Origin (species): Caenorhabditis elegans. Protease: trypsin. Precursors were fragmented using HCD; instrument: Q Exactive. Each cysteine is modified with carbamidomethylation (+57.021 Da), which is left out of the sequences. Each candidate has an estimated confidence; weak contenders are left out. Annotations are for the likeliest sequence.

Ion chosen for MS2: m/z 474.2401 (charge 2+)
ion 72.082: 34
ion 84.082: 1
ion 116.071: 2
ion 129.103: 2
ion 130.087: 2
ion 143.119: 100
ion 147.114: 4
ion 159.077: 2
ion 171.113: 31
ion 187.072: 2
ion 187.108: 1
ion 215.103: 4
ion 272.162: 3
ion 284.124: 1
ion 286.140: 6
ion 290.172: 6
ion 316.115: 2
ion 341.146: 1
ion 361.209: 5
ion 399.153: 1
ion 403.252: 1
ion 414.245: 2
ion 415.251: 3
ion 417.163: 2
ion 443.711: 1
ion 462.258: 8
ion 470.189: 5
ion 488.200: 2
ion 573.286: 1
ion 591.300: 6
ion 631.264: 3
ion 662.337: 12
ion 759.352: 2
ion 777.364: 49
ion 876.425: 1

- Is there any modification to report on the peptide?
  Yes, it has methylation on E8.

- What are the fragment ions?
  147.114 y1; 290.172 y2; 361.209 y3; 462.258 y4; 591.300 y5; 662.337 y6; 777.364 y7; 171.113 b2; 286.140 b3; 129.103 y1-H2O; 130.087 y1-NH3; 272.162 y2-H2O; 573.286 y5-H2O; 759.352 y7-H2O; 143.119 a2; 159.077 int. DA-CO; 187.072 int. DA; 187.108 int. VD-CO; 215.103 int. VD; 316.115 int. DAE; 417.163 int. DAET; 72.082 Imm-V; 84.082 Imm-K-NH3

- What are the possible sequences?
  AVDAETAE[+14.0157]K
ID confidence: 90%

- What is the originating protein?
  Immunoglobulin G-binding protein G (spg, P06654, Streptococcus sp.), residues 316 to 324.

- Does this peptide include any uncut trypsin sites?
  Zero missed sites.

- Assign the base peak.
  The ion a2 gives the peak at m/z 143.119; it corresponds to the first 2 residues (AV), charge 1+, minus CO.

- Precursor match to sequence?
  Theoretical m/z 474.2376; mass error +5.2 ppm.